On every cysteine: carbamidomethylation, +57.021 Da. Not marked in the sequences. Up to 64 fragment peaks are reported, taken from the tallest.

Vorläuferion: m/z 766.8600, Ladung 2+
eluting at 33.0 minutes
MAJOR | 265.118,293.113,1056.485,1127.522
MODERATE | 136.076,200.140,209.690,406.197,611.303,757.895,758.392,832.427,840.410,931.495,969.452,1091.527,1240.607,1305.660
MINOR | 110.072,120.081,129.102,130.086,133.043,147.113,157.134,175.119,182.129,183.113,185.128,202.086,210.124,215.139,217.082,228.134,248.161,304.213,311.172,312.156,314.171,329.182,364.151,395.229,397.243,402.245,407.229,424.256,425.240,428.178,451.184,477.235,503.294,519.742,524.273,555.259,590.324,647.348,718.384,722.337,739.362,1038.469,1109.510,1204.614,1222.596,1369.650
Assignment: YEIASETQSEFTK (prob. 0.99)
Calculated monoisotopic mass: 1531.7042 Da
Explained intensity: 70%
Bonds covered: 12 of 12
Protein match: Phasin (phaP1, Q0KBV4)
Location: 87-99
Species: Cupriavidus necator
Precursor neutral mass: 1531.705 Da
Termini: one end was not made by the enzyme
Residues whose order the peaks leave open: none
Assignments: y1 147.113; y2 248.161; y3 395.229; y4 524.273; y5 611.303; y6 739.362; y7 840.410; y8 969.452; y9 1056.485; y10 1127.522; y11 1240.607; y12 1369.650; b2 293.113; b3 406.197; b4 477.235; y1-H2O 129.102; y1-NH3 130.086; y6-NH3 722.337; y9-H2O 1038.469; y9-H2O 2+ 519.742; y10-H2O 1109.510; y10-H2O 2+ 555.259; y11-H2O 1222.596; a2 265.118; internal IA-CO 157.134; internal IA 185.128; internal SE 217.082; internal EIA 314.171; internal SEF 364.151; imm. F 120.081; imm. Y 136.076

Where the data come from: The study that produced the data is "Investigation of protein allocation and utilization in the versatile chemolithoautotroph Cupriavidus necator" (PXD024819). The sample was obtained from Cupriavidus necator H16. Protein digestion was performed with trypsin. Acquisition details: instrument Q Exactive HF, fragmentation HCD.